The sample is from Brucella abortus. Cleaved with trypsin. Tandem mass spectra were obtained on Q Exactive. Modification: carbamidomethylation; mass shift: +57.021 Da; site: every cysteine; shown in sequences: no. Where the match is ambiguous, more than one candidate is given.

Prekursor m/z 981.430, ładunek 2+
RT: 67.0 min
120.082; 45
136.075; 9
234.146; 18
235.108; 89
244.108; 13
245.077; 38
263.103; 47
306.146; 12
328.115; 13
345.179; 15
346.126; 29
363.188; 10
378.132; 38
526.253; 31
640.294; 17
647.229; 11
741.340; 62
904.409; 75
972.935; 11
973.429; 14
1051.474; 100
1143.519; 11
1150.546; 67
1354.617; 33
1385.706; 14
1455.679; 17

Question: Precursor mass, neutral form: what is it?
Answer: In daltons, 1960.845, from (m/z − 1.00728) × 2.

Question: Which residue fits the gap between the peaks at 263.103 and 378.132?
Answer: Between the peaks lies a gap of 115.029, matching aspartate (D), for which the residue mass is 115.027.

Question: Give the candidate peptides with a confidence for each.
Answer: DFDETGFVFYTNYESK, 99%

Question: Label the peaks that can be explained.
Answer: immonium F = 120.082, immonium Y = 136.075, y2 = 234.146, a2 = 235.108, DE internal = 245.077, b2 = 263.103, TGF internal = 306.146, DET-H2O internal = 328.115, y3-H2O = 345.179, DET internal = 346.126, y3 = 363.188, b3 = 378.132, y4 = 526.253, y5 = 640.294, b6-H2O = 647.229, y6 = 741.340, y7 = 904.409, y8 = 1051.474, y9 = 1150.546, y11 = 1354.617, y12 = 1455.679

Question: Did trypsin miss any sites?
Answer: No missed sites.

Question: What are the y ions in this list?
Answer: y2, y3, y4, y5, y6, y7, y8, y9, y11 and y12.